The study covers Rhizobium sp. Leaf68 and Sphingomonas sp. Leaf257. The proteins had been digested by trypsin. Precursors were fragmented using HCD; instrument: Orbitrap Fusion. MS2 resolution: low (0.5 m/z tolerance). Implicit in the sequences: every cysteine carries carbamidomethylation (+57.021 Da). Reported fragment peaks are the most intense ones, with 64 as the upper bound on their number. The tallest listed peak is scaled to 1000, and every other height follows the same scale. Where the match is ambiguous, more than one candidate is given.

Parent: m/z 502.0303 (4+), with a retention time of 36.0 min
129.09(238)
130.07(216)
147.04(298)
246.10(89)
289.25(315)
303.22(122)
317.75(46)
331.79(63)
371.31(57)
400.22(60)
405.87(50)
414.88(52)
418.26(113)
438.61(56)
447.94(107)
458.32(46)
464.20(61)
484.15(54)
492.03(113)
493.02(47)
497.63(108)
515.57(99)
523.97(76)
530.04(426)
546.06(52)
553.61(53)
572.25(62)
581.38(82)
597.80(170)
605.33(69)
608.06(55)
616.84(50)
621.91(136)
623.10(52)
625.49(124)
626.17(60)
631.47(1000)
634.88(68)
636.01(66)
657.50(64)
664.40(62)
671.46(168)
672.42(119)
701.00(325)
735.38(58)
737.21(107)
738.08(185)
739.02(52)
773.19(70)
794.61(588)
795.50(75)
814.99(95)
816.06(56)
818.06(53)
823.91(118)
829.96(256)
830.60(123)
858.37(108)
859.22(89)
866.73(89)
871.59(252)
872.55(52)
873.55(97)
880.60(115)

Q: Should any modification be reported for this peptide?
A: No, none.

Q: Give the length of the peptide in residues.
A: The peptide is 18 residues long.

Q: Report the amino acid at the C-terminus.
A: It is lysine (K).

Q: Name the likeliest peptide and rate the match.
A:
* LTRPHGVERPVVMDATVK: 99%

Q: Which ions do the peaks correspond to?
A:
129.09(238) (y1-H2O)
130.07(216) (none)
147.04(298) (y1)
246.10(89) (y2)
289.25(315) (none)
303.22(122) (b5^2)
317.75(46) (none)
331.79(63) (b6^2)
371.31(57) (b3)
400.22(60) (y4-H2O)
405.87(50) (none)
414.88(52) (none)
418.26(113) (y4)
438.61(56) (none)
447.94(107) (none)
458.32(46) (none)
464.20(61) (none)
484.15(54) (none)
492.03(113) (none)
493.02(47) (none)
497.63(108) (prec-H2O^4)
515.57(99) (none)
523.97(76) (b9^2)
530.04(426) (b14^3)
546.06(52) (none)
553.61(53) (none)
572.25(62) (b10^2)
581.38(82) (none)
597.80(170) (y16^3)
605.33(69) (b5)
608.06(55) (none)
616.84(50) (none)
621.91(136) (b11^2)
623.10(52) (none)
625.49(124) (none)
626.17(60) (none)
631.47(1000) (y17^3)
634.88(68) (none)
636.01(66) (none)
657.50(64) (none)
664.40(62) (y6)
671.46(168) (b12^2)
672.42(119) (none)
701.00(325) (y13^2)
735.38(58) (none)
737.21(107) (b13^2)
738.08(185) (none)
739.02(52) (none)
773.19(70) (none)
794.61(588) (b14^2)
795.50(75) (none)
814.99(95) (none)
816.06(56) (none)
818.06(53) (y15^2)
823.91(118) (none)
829.96(256) (b15^2)
830.60(123) (none)
858.37(108) (none)
859.22(89) (none)
866.73(89) (none)
871.59(252) (b16-H2O^2)
872.55(52) (none)
873.55(97) (b8-NH3)
880.60(115) (b16^2)

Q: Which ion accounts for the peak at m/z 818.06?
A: Peak m/z 818.06 -> y15^2: the last 15 residues (PHGVERPVVMDATVK), charge 2+.

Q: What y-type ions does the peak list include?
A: y1, y2, y4, y6, y13, y15, y16 and y17.

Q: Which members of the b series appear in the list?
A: b3, b5, b6, b9, b10, b11, b12, b13, b14, b15 and b16.